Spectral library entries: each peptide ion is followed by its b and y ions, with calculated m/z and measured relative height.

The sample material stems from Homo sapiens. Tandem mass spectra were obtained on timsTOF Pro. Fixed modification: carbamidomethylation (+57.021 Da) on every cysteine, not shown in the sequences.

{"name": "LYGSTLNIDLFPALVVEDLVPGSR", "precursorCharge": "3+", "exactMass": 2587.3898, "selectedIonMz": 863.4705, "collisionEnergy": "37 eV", "MZ": [416.225, 743.405, 872.447, 971.516, 1070.584], "height": [100, 42, 22, 31, 17], "assignment": ["y4", "y7", "y8", "y9", "y10"]}

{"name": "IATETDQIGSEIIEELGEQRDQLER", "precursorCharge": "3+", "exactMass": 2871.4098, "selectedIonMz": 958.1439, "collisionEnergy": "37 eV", "MZ": [415.219, 545.304, 631.293, 759.352, 872.436, 944.491, 1000.998, 1057.540, 1179.083, 1294.128], "height": [56, 46, 8, 14, 54, 100, 87, 48, 83, 62], "assignment": ["b4", "y4", "b6", "b7", "b8", "y7", "y17^2", "y18^2", "y20^2", "y22^2"]}

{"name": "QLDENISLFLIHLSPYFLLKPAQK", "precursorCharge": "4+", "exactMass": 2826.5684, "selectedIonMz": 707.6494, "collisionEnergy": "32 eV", "MZ": [399.266, 472.800, 571.356, 684.440, 702.916, 797.524, 827.988, 1058.122, 1291.741], "height": [46, 14, 50, 12, 49, 11, 100, 31, 29], "assignment": ["y7^2", "y8^2", "y5", "y6", "y12^2", "y7", "y14^2", "y18^2", "y11"]}

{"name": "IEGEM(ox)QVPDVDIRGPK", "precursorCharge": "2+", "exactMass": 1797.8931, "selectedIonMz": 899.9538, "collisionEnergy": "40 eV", "MZ": [429.198, 457.288, 570.372, 576.233, 685.399, 784.468, 803.360, 900.413, 996.547, 1095.616], "height": [29, 100, 44, 77, 44, 34, 81, 32, 21, 26], "assignment": ["b4", "y4", "y5", "b5", "y6", "y7", "b7", "b8", "y9", "y10"]}

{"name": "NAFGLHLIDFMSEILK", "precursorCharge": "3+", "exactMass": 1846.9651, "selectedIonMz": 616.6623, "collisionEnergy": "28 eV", "MZ": [260.197, 333.156, 360.702, 373.281, 390.177, 434.236, 502.324, 503.261, 564.795, 589.356, 630.316, 640.320, 673.363, 720.396, 729.905, 753.404, 758.416, 831.950, 867.464, 867.468, 981.515, 982.491, 1095.575, 1128.584, 1208.660], "height": [93, 63, 75, 69, 37, 64, 33, 31, 74, 100, 52, 47, 54, 22, 65, 5, 34, 83, 83, 54, 54, 47, 34, 18, 25], "assignment": ["y2", "b3", "y6^2", "y3", "b4", "y7^2", "y4", "b5", "b10^2", "y5", "b11^2", "b6", "y11^2", "y6", "y12^2", "b7", "y13^2", "y14^2", "y7", "y15^2", "b9", "y8", "y9", "b10", "y10"]}

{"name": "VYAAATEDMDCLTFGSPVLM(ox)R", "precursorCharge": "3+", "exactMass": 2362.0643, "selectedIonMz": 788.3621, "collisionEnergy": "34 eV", "MZ": [263.139, 334.176, 359.699, 405.213, 435.238, 461.744, 476.250, 512.268, 534.307, 577.298, 631.360, 648.826, 706.339, 706.341, 718.392, 775.413, 821.368, 922.482, 952.408, 1023.529, 1067.435, 1136.613, 1227.466, 1296.644, 1340.550], "height": [32, 53, 72, 36, 27, 37, 48, 75, 42, 27, 69, 46, 25, 31, 58, 100, 42, 58, 4, 49, 53, 22, 18, 22, 39], "assignment": ["b2", "b3", "y6^2", "b4", "y3", "y8^2", "b5", "y9^2", "y4", "b6", "y5", "y11^2", "y12^2", "b7", "y6", "y7", "b8", "y8", "b9", "y9", "b10", "y10", "b11", "y11", "b12"]}

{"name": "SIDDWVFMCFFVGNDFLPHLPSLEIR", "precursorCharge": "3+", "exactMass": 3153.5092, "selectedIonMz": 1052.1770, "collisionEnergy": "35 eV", "MZ": [316.150, 431.177, 617.257, 714.414, 863.393, 994.434, 1146.569, 1220.103], "height": [83, 62, 100, 59, 20, 37, 58, 89], "assignment": ["b3", "b4", "b5", "y6", "b7", "b8", "y19^2", "y20^2"]}

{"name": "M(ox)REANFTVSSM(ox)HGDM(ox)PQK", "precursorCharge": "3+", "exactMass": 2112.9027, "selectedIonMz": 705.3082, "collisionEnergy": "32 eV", "MZ": [275.171, 372.224, 433.695, 488.205, 519.260, 526.745, 531.721, 575.237, 618.266, 634.286, 691.308, 740.819, 798.333, 828.367, 866.383, 965.451, 984.406, 1149.466], "height": [80, 76, 64, 100, 70, 38, 60, 74, 64, 48, 32, 67, 75, 45, 59, 27, 40, 65], "assignment": ["y2", "y3", "b7^2", "y8^2", "y4", "b9^2", "y9^2", "y10^2", "b5", "y5", "y6", "b13^2", "b14^2", "y7", "b7", "b8", "b17^2", "y10"]}

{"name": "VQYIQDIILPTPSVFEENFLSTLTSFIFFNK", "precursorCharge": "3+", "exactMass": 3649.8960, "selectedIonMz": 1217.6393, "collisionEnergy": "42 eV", "MZ": [391.198, 408.224, 408.226, 504.282, 555.293, 668.377, 747.367, 782.924, 860.451, 902.477, 904.467, 973.535, 1003.525, 1042.522, 1086.619, 1116.609, 1184.099, 1217.656, 1283.149, 1304.688, 1339.691, 1396.233], "height": [65, 57, 40, 65, 100, 76, 44, 51, 52, 37, 23, 39, 44, 60, 44, 30, 55, 78, 61, 42, 31, 53], "assignment": ["b3", "y3", "y6^2", "b4", "y4", "y5", "b6", "y13^2", "b7", "y7", "y15^2", "b8", "y8", "y17^2", "b9", "y9", "y20^2", "y10", "y22^2", "y11", "y23^2", "y24^2"]}

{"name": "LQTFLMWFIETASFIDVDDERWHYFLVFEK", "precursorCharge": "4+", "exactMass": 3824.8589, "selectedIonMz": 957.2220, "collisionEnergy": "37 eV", "MZ": [343.198, 473.258, 490.266, 603.350, 635.376, 734.391, 892.426, 920.470, 941.960, 999.473, 1056.015, 1067.538, 1129.549, 1173.066, 1180.622, 1208.584, 1259.108, 1380.171, 1453.705], "height": [43, 25, 42, 72, 6, 100, 66, 63, 47, 69, 51, 51, 39, 63, 42, 74, 54, 36, 28], "assignment": ["b3", "y7^2", "b4", "b5", "y5", "b6", "y13^2", "b7", "y14^2", "y15^2", "y16^2", "b8", "y17^2", "y18^2", "b9", "y19^2", "y20^2", "y22^2", "y23^2"]}

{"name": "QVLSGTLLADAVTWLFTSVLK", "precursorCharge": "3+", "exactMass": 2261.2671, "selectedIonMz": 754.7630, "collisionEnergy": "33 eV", "MZ": [341.218, 428.250, 547.345, 586.320, 694.413, 699.404, 807.497, 812.488, 993.577, 998.552, 1069.589, 1094.625], "height": [32, 78, 24, 6, 36, 51, 92, 100, 58, 48, 28, 6], "assignment": ["b3", "b4", "y5", "b6", "y6", "b7", "y7", "b8", "y8", "b10", "b11", "y9"]}